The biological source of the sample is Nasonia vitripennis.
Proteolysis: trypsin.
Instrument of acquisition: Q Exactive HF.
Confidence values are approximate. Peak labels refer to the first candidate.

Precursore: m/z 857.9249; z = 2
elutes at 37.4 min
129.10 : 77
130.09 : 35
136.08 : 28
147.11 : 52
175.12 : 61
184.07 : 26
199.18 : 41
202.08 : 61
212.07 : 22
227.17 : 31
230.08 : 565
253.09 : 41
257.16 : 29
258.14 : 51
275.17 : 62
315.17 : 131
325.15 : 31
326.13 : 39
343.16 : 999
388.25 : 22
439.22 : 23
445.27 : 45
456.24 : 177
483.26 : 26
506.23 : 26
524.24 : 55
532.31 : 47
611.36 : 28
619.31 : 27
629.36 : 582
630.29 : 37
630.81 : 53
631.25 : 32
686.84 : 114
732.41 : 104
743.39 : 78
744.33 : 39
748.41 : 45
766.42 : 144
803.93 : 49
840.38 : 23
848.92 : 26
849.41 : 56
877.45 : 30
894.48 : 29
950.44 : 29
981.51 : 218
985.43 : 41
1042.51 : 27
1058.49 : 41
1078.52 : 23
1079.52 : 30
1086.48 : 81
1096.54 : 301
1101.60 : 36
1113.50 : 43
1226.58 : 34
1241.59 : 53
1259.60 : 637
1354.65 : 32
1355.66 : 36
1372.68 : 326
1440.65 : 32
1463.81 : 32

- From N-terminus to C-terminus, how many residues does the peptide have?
  A total of 15 residues.

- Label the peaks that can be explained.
  147.11 y1, 275.17 y2, 388.25 y3, 445.27 y4, 532.31 y5, 629.36 y6, 766.42 y7, 894.48 y8, 981.51 y9, 1096.54 y10, 1259.60 y11, 1372.68 y12, 686.84 y12^2, 743.39 y13^2, 230.08 b2, 343.16 b3, 456.24 b4, 619.31 b5, 1086.48 b9, 129.10 y1-18, 130.09 y1-17, 257.16 y2-18, 258.14 y2-17, 748.41 y7-18, 877.45 y8-17, 1078.52 y10-18, 1241.59 y11-18, 1355.66 y12-17, 212.07 b2-18, 325.15 b3-18, 326.13 b3-17, 439.22 b4-17, 202.08 a2, 315.17 a3, 1058.49 a9, 848.92 precursor-18^2, 849.41 precursor-17^2, 199.18 internal II-28, 227.17 internal II, 483.26 internal PSGLQ, 136.08 imm(Y), 1079.52 y10-18 iso1

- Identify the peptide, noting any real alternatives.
  NDIIYDSQHPSGLQK (confident)

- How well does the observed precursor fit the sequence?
  m/z (calc) = 857.9234; error = +1.8 ppm.